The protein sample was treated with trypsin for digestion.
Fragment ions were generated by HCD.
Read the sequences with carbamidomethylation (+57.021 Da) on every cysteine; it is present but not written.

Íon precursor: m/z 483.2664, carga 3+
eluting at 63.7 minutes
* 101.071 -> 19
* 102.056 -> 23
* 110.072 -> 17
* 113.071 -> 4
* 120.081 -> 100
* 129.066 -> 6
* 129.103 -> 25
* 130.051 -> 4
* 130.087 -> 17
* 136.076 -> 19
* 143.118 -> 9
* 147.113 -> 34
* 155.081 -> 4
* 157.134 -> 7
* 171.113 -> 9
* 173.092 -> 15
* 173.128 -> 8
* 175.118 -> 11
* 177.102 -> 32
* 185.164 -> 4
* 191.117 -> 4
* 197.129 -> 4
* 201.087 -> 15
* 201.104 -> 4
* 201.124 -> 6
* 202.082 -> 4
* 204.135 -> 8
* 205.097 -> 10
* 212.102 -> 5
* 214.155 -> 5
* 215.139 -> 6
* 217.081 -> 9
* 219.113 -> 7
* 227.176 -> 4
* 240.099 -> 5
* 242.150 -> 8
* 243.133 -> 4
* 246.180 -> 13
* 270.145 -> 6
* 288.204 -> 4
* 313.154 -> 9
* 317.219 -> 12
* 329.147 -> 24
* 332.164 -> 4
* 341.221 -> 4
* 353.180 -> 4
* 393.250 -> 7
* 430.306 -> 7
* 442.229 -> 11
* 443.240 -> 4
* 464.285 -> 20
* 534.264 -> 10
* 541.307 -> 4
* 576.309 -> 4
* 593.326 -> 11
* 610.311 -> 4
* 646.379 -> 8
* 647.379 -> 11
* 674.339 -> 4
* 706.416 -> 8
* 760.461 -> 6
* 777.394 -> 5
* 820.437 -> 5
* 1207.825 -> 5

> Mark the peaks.
147.113: y1 +K
246.180: y2 +V
393.250: y3 +F
197.129: y3++
464.285: y4 +A
593.326: y5 +E
706.416: y6 +L
201.087: b2 +AE
329.147: b3 +Q
442.229: b4 +L
541.307: b5 +V
129.103: y1-H2O
130.087: y1-NH3
576.309: y5-NH3
610.311: b6-H2O
173.092: a2
191.117: int AF-CO
202.082: int SN
214.155: int QL-CO
215.139: int LE-CO
219.113: int AF
242.150: int QL
243.133: int LE
341.221: int QLV
101.071: immonium Q
102.056: immonium E
120.081: immonium F

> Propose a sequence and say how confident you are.
1. AEQLVSNLEAFVK | 99%

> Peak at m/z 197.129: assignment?
m/z 197.129 is identified as y3++, representing the last 3 residues (FVK), charge 2+.